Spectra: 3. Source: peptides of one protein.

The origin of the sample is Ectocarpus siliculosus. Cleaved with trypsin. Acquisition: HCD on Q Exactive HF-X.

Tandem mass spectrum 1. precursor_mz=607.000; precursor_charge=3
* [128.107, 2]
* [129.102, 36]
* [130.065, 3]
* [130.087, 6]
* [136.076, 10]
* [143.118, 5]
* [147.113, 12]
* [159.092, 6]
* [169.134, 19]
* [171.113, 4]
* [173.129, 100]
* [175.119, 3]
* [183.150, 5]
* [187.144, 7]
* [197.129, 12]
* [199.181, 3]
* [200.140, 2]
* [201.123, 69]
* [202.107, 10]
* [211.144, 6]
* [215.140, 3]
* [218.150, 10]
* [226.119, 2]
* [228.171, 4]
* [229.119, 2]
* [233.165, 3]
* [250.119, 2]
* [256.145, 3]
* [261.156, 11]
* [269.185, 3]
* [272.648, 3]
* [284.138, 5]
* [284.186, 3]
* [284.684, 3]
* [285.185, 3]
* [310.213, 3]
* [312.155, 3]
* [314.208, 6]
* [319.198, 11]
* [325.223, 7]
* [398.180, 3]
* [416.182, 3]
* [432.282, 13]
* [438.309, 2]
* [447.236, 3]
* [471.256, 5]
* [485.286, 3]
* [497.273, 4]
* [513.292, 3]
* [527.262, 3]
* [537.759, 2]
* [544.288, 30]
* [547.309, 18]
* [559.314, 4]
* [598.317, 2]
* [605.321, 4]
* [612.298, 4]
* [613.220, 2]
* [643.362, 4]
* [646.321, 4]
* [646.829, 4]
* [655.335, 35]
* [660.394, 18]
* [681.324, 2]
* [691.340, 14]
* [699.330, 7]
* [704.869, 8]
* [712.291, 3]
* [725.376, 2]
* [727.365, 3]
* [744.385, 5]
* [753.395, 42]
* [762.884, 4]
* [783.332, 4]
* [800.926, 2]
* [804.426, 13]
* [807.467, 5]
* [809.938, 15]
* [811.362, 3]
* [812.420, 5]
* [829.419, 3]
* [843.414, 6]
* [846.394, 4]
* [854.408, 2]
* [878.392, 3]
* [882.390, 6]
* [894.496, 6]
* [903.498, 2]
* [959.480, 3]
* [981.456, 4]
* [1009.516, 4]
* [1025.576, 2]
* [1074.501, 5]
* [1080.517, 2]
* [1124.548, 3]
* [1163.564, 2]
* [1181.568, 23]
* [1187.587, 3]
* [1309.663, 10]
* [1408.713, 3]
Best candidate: SLLPVKGDDSFLDLTAK
Assignment confidence: 0.99
Annotation: {"129.102": "y1-H2O", "130.087": "y1-NH3", "147.113": "y1", "169.134": "internal PV-CO", "173.129": "a2", "183.150": "internal LP-CO", "187.144": "internal LT-CO", "197.129": "internal PV", "200.140": "y2-H2O", "201.123": "b2", "211.144": "internal LP", "215.140": "internal LT", "218.150": "y2", "228.171": "internal VK", "229.119": "internal LD", "310.213": "internal LPV", "314.208": "b3", "319.198": "y3", "325.223": "internal PVK", "432.282": "y4", "438.309": "internal LPVK", "497.273": "internal PVKGD", "547.309": "y5", "612.298": "internal PVKGDD", "643.362": "y6-NH3", "646.829": "y12-NH3²⁺", "655.335": "y12²⁺", "660.394": "y6", "704.869": "y13²⁺", "744.385": "y14-H2O²⁺", "753.395": "y14²⁺", "800.926": "y15-H2O²⁺", "807.467": "y7", "809.938": "y15²⁺", "894.496": "y8", "1009.516": "y9", "1124.548": "y10", "1163.564": "y11-H2O", "1181.568": "y11", "1309.663": "y12"}

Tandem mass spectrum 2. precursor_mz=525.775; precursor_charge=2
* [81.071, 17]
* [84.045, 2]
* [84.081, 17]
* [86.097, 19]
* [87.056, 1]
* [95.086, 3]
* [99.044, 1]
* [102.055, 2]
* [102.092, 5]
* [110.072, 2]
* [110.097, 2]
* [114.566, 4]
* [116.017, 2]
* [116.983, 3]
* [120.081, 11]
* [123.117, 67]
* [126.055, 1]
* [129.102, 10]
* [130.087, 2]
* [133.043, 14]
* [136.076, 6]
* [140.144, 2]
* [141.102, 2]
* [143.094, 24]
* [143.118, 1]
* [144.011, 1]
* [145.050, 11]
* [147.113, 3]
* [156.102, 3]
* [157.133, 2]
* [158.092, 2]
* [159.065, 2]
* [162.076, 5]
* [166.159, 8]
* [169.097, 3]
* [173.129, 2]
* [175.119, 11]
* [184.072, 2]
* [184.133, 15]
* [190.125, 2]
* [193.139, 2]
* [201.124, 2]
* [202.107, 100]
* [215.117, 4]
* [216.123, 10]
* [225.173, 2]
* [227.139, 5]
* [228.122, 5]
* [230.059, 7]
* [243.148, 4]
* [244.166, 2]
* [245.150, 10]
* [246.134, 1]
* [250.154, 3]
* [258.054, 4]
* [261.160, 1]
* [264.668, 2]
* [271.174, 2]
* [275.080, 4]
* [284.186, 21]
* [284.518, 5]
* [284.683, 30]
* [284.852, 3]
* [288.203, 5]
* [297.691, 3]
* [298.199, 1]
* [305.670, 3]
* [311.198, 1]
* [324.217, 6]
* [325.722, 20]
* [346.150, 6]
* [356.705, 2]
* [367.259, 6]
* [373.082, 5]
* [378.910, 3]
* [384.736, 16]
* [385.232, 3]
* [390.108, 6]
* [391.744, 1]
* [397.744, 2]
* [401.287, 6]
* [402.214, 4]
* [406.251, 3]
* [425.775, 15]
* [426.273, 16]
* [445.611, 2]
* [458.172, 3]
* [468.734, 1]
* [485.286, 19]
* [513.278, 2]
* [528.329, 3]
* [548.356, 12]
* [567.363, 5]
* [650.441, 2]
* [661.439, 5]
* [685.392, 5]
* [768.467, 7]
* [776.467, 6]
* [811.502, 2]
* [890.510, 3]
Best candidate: C(+57.02)NDLFLLR
Assignment confidence: 0.99
Annotation: {"86.097": "immonium L/I", "87.056": "immonium N", "120.081": "immonium F", "133.043": "a1", "158.092": "y1-NH3", "175.119": "y1", "258.054": "b2-NH3", "271.174": "y2-NH3", "275.080": "b2", "288.203": "y2", "373.082": "b3-NH3", "390.108": "b3", "401.287": "y3", "548.356": "y4", "661.439": "y5", "776.467": "y6", "890.510": "y7"}

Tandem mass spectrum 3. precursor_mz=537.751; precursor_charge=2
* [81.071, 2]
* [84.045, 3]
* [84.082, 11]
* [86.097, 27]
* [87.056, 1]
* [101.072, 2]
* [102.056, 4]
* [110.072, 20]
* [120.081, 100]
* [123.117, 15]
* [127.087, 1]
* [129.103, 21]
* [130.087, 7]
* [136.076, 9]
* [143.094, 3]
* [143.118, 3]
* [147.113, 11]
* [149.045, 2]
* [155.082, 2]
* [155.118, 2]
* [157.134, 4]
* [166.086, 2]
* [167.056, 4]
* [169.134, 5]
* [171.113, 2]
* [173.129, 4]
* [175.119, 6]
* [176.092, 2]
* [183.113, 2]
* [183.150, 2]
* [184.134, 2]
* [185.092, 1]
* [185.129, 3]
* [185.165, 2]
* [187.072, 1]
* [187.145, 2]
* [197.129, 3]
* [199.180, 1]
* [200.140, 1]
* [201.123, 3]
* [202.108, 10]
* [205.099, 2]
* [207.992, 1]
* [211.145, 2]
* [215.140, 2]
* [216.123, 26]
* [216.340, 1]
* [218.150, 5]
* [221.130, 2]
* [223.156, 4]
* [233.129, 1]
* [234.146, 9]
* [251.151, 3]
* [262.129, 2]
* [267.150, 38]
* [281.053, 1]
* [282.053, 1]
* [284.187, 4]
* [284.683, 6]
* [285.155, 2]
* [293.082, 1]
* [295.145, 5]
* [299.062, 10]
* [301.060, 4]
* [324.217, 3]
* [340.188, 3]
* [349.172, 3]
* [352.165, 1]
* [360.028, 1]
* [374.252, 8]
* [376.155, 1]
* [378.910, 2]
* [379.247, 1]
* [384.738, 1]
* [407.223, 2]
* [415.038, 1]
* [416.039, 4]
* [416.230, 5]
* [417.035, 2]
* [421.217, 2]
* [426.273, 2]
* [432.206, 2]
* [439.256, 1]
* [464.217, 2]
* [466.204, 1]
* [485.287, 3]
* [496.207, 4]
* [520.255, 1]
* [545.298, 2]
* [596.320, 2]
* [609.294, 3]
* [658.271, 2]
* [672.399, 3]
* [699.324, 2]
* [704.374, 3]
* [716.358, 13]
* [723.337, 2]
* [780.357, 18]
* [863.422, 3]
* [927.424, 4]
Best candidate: FFGNLM(+15.99)DSK
Assignment confidence: 0.99
Annotation: {"84.082": "immonium K-NH3", "86.097": "immonium L/I", "87.056": "immonium N", "120.081": "immonium F", "129.103": "y1-H2O", "130.087": "y1-NH3", "147.113": "y1", "205.099": "internal FG", "234.146": "y2", "267.150": "a2", "285.155": "internal GNL", "295.145": "b2", "349.172": "y3", "352.165": "b3", "376.155": "internal LM(+15.99)D", "432.206": "y4-CH4SO", "464.217": "y8²⁺", "466.204": "b4", "496.207": "y4", "545.298": "y5-CH4SO", "609.294": "y5", "716.358": "y7-CH4SO", "723.337": "y6", "780.357": "y7", "863.422": "y8-CH4SO", "927.424": "y8"}

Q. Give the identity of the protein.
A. Uncharacterized protein (Esi_0430_0005, D8LN90).

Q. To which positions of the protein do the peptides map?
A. SLLPVKGDDSFLDLTAK (100-116), CNDLFLLR (371-378), FFGNLMDSK (862-870).

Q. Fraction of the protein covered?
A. 3% coverage, from 34 of 1071 residues.